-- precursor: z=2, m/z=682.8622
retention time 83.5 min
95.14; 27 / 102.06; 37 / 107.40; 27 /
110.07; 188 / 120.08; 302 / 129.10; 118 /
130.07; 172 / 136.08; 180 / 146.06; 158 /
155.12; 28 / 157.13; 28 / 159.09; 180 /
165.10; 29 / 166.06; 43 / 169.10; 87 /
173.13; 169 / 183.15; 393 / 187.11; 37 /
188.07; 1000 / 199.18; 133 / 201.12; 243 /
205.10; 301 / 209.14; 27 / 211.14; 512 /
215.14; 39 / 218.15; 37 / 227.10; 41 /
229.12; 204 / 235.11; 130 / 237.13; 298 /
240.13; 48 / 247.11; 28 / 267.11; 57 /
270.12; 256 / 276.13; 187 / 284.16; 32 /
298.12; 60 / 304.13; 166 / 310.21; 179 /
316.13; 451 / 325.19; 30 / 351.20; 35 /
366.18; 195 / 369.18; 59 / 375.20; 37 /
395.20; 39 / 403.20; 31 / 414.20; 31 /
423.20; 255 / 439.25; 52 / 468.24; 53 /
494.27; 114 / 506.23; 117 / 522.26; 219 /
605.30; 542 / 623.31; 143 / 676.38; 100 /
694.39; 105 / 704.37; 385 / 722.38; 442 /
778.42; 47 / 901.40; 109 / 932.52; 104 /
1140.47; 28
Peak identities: 205.10 is y1 +W | 237.13 is b2 +VH | 366.18 is b3 +E | 423.20 is b4 +G | 522.26 is b5 +V | 623.31 is b6 +T | 722.38 is b7 +V | 932.52 is b9 +PI | 316.13 is y2-H2O | 605.30 is b6-H2O | 704.37 is b7-H2O | 209.14 is a2 | 395.20 is a4 | 494.27 is a5 | 694.39 is a7 | 310.21 is internal VPI | 439.25 is internal PIVE | 102.06 is imm E | 110.07 is imm H | 159.09 is imm W
Top candidate: VHEGVTVPIVEW
Match probability: 0.99
Modified residues: none | Formula: C64H97N15O18 | Monoisotopic mass: 1363.7136 Da | Precursor error: -2.7 ppm | Precursor neutral mass: 1363.710 Da | Cleavage: one end was not made by the enzyme

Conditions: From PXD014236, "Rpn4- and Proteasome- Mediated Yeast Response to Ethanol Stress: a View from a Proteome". The sample originates from Saccharomyces cerevisiae. The sample: medium: YPD. The digest was prepared with trypsin. MS instrument: Q Exactive HF.